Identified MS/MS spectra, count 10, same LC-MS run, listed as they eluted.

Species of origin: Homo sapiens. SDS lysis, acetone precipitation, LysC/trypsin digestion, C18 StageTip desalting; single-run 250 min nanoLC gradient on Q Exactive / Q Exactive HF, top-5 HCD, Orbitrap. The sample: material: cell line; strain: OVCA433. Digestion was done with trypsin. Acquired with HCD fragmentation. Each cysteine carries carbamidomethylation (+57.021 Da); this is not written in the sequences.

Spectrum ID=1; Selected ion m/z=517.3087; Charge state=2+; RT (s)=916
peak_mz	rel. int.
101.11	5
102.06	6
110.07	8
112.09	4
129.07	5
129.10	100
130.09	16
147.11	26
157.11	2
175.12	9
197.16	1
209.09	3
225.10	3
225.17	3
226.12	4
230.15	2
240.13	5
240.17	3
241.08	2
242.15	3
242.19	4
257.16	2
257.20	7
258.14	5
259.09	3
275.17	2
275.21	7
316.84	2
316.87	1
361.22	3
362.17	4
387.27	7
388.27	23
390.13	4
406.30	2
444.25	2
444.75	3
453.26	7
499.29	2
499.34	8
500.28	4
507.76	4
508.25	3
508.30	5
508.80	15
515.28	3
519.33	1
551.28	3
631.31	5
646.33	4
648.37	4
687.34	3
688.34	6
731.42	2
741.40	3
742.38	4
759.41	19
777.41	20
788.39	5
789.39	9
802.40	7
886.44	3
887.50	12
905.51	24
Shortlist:
  KKMEELKK: 0.95
Peak labels: 101.11 [a1], 102.06 [Imm-E], 129.10 [y1-18], 130.09 [y1-17], 147.11 [y1], 240.17 [b2-17], 257.20 [b2], 275.21 [y2], 390.13 [internal-MEE], 444.25 [b7^2], 444.75 [y7-17^2], 453.26 [y7^2], 508.30 [parent-18^2], 508.80 [parent-17^2], 646.33 [b5], 731.42 [a6], 741.40 [b6-18], 742.38 [b6-17], 759.41 [b6], 777.41 [y6], 887.50 [b7], 905.51 [y7]

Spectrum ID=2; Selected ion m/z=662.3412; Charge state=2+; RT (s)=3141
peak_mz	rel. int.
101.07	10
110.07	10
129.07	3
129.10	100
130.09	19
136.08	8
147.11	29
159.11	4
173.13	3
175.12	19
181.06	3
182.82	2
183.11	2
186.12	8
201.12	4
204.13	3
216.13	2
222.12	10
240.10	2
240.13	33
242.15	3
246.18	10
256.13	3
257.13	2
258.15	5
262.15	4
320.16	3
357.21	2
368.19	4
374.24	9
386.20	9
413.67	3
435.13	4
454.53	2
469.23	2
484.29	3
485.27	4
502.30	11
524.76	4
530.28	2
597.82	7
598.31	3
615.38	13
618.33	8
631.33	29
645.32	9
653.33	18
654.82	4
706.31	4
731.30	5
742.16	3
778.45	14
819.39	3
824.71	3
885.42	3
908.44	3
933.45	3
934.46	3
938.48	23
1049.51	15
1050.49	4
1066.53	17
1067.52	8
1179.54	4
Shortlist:
  EKQCYLQQVK: 0.99
Peak labels: 101.07 [Imm-Q], 129.10 [y1-18], 130.09 [y1-17], 136.08 [Imm-Y], 147.11 [y1], 240.13 [b2-18], 242.15 [internal-LQ], 246.18 [y2], 257.13 [internal-QQ], 258.15 [b2], 357.21 [y3-17], 368.19 [b3-18], 374.24 [y3], 386.20 [b3], 484.29 [y4-18], 485.27 [y4-17], 502.30 [y4], 597.82 [y9^2], 615.38 [y5], 653.33 [parent-18^2], 778.45 [y6], 938.48 [y7], 1049.51 [y8-17], 1066.53 [y8]

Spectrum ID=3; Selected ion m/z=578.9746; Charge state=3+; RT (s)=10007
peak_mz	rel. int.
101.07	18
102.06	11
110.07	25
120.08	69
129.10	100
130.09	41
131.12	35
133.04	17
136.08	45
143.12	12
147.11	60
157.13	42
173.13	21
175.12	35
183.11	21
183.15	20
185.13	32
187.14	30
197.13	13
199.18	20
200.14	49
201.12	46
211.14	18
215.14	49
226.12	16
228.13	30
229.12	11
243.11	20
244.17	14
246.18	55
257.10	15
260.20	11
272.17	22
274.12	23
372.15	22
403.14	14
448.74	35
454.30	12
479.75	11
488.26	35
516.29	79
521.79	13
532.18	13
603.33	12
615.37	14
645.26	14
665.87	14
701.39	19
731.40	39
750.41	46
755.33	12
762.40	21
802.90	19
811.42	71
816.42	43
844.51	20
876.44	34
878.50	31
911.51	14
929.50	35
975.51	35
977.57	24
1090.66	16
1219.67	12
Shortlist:
  ICNQEIVKFDLEVK: 0.99
Peak labels: 101.07 [Imm-Q], 102.06 [Imm-E], 120.08 [Imm-F], 129.10 [y1-18], 130.09 [y1-17], 133.04 [Imm-C(cam)], 147.11 [y1], 246.18 [y2], 274.12 [b2], 372.15 [internal-NQE], 403.14 [internal-CNQ], 532.18 [internal-CNQE], 603.33 [y5], 645.26 [b5], 665.87 [y11-17^2], 731.40 [y12^2], 750.41 [y6], 802.90 [y13-17^2], 811.42 [y13^2], 878.50 [y7], 977.57 [y8], 1090.66 [y9]

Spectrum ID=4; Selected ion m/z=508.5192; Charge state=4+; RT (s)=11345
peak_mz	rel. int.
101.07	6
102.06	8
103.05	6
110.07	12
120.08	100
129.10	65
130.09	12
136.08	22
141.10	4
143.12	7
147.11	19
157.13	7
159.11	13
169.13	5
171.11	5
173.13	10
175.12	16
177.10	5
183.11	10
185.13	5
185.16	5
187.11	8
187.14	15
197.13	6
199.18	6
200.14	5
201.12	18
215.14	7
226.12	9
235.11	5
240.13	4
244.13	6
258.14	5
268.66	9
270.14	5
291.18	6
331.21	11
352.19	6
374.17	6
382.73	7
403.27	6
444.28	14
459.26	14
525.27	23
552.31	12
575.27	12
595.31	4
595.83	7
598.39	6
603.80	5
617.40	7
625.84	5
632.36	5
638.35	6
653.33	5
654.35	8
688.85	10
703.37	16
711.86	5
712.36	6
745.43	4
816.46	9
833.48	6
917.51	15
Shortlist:
  YKGIFN[Deamidated]GFSVTLKEDGVR: 0.99
Peak labels: 102.06 [Imm-E], 120.08 [Imm-F], 136.08 [Imm-Y], 175.12 [y1], 331.21 [y3], 352.19 [y6^2], 459.26 [y8^2], 552.31 [y10^2], 575.27 [y5], 625.84 [y11^2], 654.35 [y12^2], 703.37 [y6], 711.86 [y13^2], 816.46 [y7], 917.51 [y8]

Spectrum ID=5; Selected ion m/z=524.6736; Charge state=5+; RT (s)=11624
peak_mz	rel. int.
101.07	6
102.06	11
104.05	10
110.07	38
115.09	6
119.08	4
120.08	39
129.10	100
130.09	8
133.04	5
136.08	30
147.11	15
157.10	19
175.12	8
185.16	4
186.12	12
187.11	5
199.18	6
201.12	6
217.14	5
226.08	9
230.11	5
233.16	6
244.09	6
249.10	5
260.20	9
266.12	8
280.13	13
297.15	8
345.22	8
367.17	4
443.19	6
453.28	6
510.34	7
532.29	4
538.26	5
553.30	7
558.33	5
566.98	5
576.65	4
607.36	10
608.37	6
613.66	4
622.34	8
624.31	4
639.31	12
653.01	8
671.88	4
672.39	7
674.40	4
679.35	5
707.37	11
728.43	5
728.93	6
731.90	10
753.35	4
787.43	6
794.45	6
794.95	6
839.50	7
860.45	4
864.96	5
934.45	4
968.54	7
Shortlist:
  GVENVYTQHQPFLHETLDHLIK as its M+1 isotope: 0.90
Peak labels: 101.07 [Imm-Q], 102.06 [Imm-E], 110.07 [Imm-H], 120.08 [Imm-F], 129.10 [a2], 130.09 [y1-17], 136.08 [Imm-Y], 147.11 [y1], 157.10 [b2], 226.08 [internal-EN-18], 230.11 [internal-TQ], 244.09 [internal-EN], 260.20 [y2], 266.12 [internal-QH], 367.17 [internal-TQH], 510.34 [y4], 553.30 [y9^2], 576.65 [y14^3], 607.36 [y5-18], 624.31 [internal-PFLHE], 653.01 [y16^3], 707.37 [y17^3], 731.90 [y12^2], 787.43 [y13-17^2], 839.50 [y7], 968.54 [y8]

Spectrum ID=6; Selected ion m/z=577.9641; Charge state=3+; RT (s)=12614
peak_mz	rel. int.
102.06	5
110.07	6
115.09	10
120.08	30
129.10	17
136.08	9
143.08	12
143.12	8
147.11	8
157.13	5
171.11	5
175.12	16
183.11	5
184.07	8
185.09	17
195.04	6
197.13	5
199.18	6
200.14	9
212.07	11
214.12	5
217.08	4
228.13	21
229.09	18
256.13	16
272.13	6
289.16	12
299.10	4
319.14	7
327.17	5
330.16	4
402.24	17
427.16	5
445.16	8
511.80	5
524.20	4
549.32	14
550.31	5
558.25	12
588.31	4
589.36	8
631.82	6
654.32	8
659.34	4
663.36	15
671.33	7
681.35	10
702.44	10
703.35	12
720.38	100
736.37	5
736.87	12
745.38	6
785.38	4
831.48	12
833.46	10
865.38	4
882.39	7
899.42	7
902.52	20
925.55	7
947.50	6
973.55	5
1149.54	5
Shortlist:
  NNSELLNNLGNFINR: 0.90
Peak labels: 102.06 [Imm-E], 120.08 [Imm-F], 143.12 [internal-LG-28], 171.11 [internal-LG], 175.12 [y1], 200.14 [internal-LN-28], 212.07 [b2-17], 217.08 [internal-SE], 228.13 [internal-LN], 229.09 [b2], 272.13 [y2-17], 289.16 [y2], 299.10 [b3-17], 319.14 [internal-GNF], 330.16 [internal-SEL], 402.24 [y3], 427.16 [b4-18], 445.16 [b4], 549.32 [y4], 558.25 [b5], 654.32 [b6-17], 663.36 [y5], 671.33 [b6], 703.35 [y6-17], 720.38 [y6], 785.38 [b7], 833.46 [y7], 882.39 [b8-17], 899.42 [b8], 947.50 [y8]

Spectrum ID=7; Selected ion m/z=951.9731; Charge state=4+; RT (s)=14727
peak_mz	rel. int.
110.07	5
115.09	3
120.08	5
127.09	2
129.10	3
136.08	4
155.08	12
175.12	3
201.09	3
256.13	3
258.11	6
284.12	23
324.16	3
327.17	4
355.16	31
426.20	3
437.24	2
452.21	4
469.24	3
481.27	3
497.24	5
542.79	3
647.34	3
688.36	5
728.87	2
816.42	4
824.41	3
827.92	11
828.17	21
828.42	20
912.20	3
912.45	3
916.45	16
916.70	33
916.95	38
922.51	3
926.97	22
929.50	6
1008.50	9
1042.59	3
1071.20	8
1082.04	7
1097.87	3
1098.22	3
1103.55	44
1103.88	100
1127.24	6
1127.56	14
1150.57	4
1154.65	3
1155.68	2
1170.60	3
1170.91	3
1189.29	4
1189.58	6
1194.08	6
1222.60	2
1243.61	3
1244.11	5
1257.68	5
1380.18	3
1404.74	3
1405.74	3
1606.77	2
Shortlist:
  AAPGEAPPELLCLVSHFYPSGGLEVEWELRGGPGGR: 0.90
Peak labels: 110.07 [Imm-H], 115.09 [a2], 120.08 [Imm-F], 136.08 [Imm-Y], 175.12 [y1], 258.11 [internal-GEA], 284.12 [internal-PGE], 324.16 [internal-PPE], 355.16 [internal-APGE], 426.20 [b5], 437.24 [internal-PPEL], 452.21 [internal-PGEAP], 469.24 [a6], 497.24 [b6], 542.79 [y10^2], 916.45 [y34^4], 916.70 [y34^4 iso1], 916.95 [y34^4 iso2], 926.97 [y18^2], 1008.50 [y19^2], 1071.20 [y29^3], 1082.04 [y20^2], 1103.55 [y30^3], 1103.88 [y30^3 iso1], 1127.24 [y31^3], 1127.56 [y31^3 iso1], 1150.57 [y21^2], 1194.08 [y22^2], 1243.61 [y23^2], 1244.11 [y23^2 iso1], 1380.18 [y25^2]

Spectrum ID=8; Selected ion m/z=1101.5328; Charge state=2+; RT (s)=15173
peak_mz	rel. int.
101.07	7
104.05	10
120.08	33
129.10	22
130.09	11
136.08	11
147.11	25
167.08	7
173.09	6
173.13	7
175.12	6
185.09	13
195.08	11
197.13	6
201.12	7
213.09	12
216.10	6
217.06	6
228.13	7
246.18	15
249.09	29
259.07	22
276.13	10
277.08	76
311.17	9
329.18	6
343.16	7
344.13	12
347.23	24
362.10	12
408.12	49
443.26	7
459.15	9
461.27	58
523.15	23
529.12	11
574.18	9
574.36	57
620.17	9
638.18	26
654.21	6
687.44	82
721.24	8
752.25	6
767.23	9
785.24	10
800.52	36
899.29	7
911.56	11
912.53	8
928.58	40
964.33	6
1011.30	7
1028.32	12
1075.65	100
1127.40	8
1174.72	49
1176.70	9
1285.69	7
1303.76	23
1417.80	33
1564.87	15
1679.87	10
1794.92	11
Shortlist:
  M[Oxidation]EMDDFNEVFQILLNTVK: 0.99
Peak labels: 101.07 [Imm-Q], 104.05 [Imm-M], 120.08 [Imm-F], 129.10 [y1-18], 130.09 [y1-17], 147.11 [y1], 173.13 [internal-TV-28], 201.12 [internal-TV], 213.09 [b2-64], 216.10 [internal-NT], 228.13 [internal-LN], 246.18 [y2], 249.09 [a2], 259.07 [b2-18], 276.13 [internal-FQ], 277.08 [b2], 311.17 [internal-LNT-18], 329.18 [internal-LNT], 343.16 [internal-NEV], 344.13 [b3-64], 347.23 [y3], 362.10 [internal-MDD], 408.12 [b3], 443.26 [y4-18], 459.15 [b4-64], 461.27 [y4], 523.15 [b4], 574.18 [b5-64], 574.36 [y5], 620.17 [b5-18], 638.18 [b5], 687.44 [y6], 721.24 [b6-64], 767.23 [b6-18], 785.24 [b6], 800.52 [y7], 899.29 [b7], 911.56 [y8-17], 928.58 [y8], 964.33 [b8-64], 1011.30 [b8-17], 1028.32 [b8], 1075.65 [y9], 1127.40 [b9], 1174.72 [y10], 1303.76 [y11], 1417.80 [y12], 1564.87 [y13], 1794.92 [y15]

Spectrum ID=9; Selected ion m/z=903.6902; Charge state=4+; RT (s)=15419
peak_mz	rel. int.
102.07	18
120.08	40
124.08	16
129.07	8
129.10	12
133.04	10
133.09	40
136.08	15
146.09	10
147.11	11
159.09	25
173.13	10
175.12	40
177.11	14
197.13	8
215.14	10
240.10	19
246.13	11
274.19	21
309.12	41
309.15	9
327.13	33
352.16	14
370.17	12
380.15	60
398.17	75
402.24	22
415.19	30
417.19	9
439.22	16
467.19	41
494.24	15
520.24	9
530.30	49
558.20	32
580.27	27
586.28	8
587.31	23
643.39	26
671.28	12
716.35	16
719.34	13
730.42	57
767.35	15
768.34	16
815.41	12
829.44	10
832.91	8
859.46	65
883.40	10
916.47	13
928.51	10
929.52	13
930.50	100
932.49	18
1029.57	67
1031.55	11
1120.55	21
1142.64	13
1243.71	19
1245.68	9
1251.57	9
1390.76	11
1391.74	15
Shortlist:
  [Gln->pyro-Glu]-QQSACIGGPPNACLDQLQNWFTIVAESLQQVR: 0.99
Peak labels: 120.08 [Imm-F], 133.04 [Imm-C(cam)], 159.09 [Imm-W], 175.12 [y1], 197.13 [internal-TI-18], 215.14 [internal-TI], 240.10 [b2], 274.19 [y2], 309.12 [b3-18], 309.15 [internal-PPN], 327.13 [b3], 370.17 [a4], 380.15 [b4-18], 398.17 [b4], 402.24 [y3], 530.30 [y4], 558.20 [b5], 643.39 [y5], 671.28 [b6], 730.42 [y6], 859.46 [y7], 930.50 [y8], 1029.57 [y9], 1142.64 [y10], 1243.71 [y11], 1390.76 [y12]

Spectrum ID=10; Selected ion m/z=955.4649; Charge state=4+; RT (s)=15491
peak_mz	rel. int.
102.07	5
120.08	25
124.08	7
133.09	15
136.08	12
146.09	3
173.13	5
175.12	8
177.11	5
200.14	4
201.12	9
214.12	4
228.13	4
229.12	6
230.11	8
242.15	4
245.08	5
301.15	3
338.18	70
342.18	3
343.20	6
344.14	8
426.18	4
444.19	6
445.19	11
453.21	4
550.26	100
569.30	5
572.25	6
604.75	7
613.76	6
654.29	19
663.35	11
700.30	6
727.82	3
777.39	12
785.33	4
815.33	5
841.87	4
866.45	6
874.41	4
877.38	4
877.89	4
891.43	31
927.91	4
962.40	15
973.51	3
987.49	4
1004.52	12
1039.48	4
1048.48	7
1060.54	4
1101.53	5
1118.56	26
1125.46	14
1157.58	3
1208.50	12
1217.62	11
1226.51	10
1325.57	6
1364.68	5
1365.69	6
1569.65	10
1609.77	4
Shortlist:
  AGPSMQQDFYTVEDLATQLLSSAFVNLNNIPDYR as its M+1 isotope: 0.90
Peak labels: 120.08 [Imm-F], 136.08 [Imm-Y], 173.13 [internal-TV-28], 175.12 [y1], 200.14 [internal-NL-28], 201.12 [internal-TV], 214.12 [internal-VN], 228.13 [internal-NL], 229.12 [internal-VE], 230.11 [internal-TQ], 242.15 [internal-QL], 245.08 [internal-ED], 301.15 [internal-ATQ], 338.18 [y2], 342.18 [internal-NLN], 343.20 [internal-TQL], 344.14 [internal-VED], 426.18 [b5-18], 444.19 [b5], 445.19 [internal-TVED], 453.21 [y3], 550.26 [y4], 572.25 [b6], 663.35 [y5], 700.30 [b7], 777.39 [y6], 815.33 [b8], 874.41 [y7-17], 891.43 [y7], 962.40 [b9], 973.51 [y17-18^2], 987.49 [y8-17], 1004.52 [y8], 1101.53 [y9-17], 1118.56 [y9], 1125.46 [b10], 1208.50 [b11-18], 1217.62 [y10], 1226.51 [b11], 1325.57 [b12], 1364.68 [y11], 1569.65 [b14], 1609.77 [y14]